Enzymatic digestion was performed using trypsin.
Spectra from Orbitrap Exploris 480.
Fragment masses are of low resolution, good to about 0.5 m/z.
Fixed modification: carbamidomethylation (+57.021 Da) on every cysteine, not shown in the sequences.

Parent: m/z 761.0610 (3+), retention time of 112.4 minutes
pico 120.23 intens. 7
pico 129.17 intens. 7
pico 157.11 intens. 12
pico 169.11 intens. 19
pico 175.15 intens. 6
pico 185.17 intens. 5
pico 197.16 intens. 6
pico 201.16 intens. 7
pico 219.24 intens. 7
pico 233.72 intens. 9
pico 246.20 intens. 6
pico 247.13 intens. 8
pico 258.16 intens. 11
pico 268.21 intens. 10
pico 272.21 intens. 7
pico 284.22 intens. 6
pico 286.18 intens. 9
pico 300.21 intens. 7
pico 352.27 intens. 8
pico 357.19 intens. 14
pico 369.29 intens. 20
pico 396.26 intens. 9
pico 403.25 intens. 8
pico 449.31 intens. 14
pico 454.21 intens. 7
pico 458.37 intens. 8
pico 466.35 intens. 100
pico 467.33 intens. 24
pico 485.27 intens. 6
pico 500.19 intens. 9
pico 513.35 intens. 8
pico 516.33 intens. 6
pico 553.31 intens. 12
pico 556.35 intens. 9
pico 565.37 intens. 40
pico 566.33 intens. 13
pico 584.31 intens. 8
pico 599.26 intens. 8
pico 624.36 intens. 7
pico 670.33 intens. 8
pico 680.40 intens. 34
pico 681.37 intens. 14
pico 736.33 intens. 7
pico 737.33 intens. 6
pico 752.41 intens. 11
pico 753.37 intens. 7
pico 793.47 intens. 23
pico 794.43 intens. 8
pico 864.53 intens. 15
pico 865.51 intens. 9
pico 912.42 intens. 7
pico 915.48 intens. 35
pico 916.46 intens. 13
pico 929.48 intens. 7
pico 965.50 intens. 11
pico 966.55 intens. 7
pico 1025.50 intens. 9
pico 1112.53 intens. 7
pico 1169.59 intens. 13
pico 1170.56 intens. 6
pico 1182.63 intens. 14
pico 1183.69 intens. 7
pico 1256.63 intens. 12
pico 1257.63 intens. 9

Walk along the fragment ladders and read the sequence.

For precursor m/z 761.0610 and charge 3+: neutral mass 2280.161 Da.

We read the y series from the C-terminus, starting from water plus a proton (19.018):
y1 175.15: +156.13 = R
y2 272.21: +97.06 = P
y3 369.29: +97.08 = P
y4 466.35: +97.06 = P
y5 565.37: +99.02 = V
y6 680.40: +115.03 = D
y7 793.47: +113.07 = L/I
y8 864.53: +71.06 = A
y9 965.50: +100.97 = T
y(n) 1256.63: +291.13 = a gap consistent with C(+57.02) + M, or K/Q + Y
Gap from the last y ion to MH+: 1024.54 = an open gap

The b series is read from the N-terminus and starts from a proton (1.007):
b(n) 157.11: +156.10 = a gap consistent with R, or G + V
b(n) 286.18: +129.07 = E
b(n) 357.19: +71.01 = A
b(n) 454.21: +97.02 = P
b(n) 553.31: +99.10 = V
b(n) 624.36: +71.05 = A
b(n) 752.41: +128.05 = K/Q
b(n) 912.42: +160.01 = C(+57.02)
b(n) 1025.50: +113.08 = L/I
b(n) 1112.53: +87.03 = S

Across the two ladders, b 1112.53 to the complement of y 965.50: 204.15 = a gap consistent with F + G, or G + M(+15.99)

Reading, N- to C-terminus: [156.10 Da]EAPVA(K/Q)CLS[204.15 Da]TALDVPPPR (unresolved stretches are given as masses). L = Leu or Ile.

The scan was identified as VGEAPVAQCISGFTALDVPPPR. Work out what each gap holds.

156.10 Da is VG, whose residues add up to 156.090.
204.15 Da is GF, whose residues add up to 204.090.
The whole peptide comes to 2280.157 Da, against 2280.161 measured.

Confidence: firm, 99%
Peak annotations:
m/z 120.23: Imm-F
m/z 129.17: a2
m/z 157.11: b2
m/z 175.15: y1
m/z 185.17: y3^2
m/z 233.72: y4^2
m/z 258.16: a3
m/z 272.21: y2
m/z 286.18: b3
m/z 352.27: y3-NH3
m/z 357.19: b4
m/z 369.29: y3
m/z 449.31: y4-NH3
m/z 454.21: b5
m/z 466.35: y4
m/z 467.33: y4 M+1
m/z 513.35: b10^2
m/z 553.31: b6
m/z 565.37: y5
m/z 566.33: y5 M+1
m/z 624.36: b7
m/z 680.40: y6
m/z 681.37: y6 M+1
m/z 752.41: b8
m/z 753.37: b8 M+1
m/z 793.47: y7
m/z 794.43: y7 M+1
m/z 864.53: y8
m/z 865.51: y8 M+1
m/z 912.42: b9
m/z 965.50: y9
m/z 966.55: y9 M+1
m/z 1025.50: b10
m/z 1112.53: b11
m/z 1169.59: b12 or y11
m/z 1256.63: y12
m/z 1257.63: y12 M+1